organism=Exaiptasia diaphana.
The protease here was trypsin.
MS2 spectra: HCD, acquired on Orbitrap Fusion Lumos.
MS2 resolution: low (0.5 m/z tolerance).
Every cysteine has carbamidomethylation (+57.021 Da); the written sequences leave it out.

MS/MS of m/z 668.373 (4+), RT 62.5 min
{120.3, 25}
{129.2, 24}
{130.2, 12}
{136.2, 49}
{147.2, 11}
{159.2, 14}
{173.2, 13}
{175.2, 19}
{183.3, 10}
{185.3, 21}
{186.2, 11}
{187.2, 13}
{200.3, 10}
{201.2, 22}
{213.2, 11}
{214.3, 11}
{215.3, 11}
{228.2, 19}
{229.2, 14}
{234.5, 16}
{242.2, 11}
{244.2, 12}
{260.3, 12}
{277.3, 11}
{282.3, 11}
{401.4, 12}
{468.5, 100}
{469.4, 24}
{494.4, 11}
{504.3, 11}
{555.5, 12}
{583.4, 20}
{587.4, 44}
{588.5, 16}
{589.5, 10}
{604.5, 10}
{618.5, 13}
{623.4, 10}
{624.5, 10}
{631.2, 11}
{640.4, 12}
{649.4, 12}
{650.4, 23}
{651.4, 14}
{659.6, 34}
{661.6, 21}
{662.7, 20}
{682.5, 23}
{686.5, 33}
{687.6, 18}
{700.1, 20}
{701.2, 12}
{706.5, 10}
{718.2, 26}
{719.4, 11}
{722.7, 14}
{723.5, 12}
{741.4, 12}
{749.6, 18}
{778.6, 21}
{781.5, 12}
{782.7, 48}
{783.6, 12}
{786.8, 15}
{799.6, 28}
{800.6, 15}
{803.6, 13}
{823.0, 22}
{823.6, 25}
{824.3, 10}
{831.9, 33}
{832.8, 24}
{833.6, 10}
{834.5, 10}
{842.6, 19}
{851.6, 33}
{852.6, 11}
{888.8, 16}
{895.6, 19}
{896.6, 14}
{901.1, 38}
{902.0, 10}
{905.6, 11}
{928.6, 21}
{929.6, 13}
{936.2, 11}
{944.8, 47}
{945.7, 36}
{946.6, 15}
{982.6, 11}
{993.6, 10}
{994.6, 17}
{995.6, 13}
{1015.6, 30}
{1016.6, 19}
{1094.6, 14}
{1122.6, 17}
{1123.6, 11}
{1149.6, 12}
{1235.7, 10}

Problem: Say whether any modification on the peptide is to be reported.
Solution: No, there is none to report.

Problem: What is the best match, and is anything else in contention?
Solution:
  KKPGDLGVDISPNIEVLNVVDPPVR, 99%

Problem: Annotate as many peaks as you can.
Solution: y4 = 468.5; b15(2+) = 782.7; b16(2+) = 831.9; b14(2+) = 718.2; y4+i = 469.4; b2(2+) = 129.2; y6 = 682.5; b13(2+) = 661.6; y5 = 583.4; y8 = 895.6; y1 = 175.2; b17(2+) = 888.8; y8+i = 896.6; y7 = 781.5; b12(2+) = 604.5

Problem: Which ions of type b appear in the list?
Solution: b2, b12, b13, b14, b15, b16 and b17.

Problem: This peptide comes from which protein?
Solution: Electron transfer flavoprotein subunit beta (A0A913XH80), residues 209 to 233.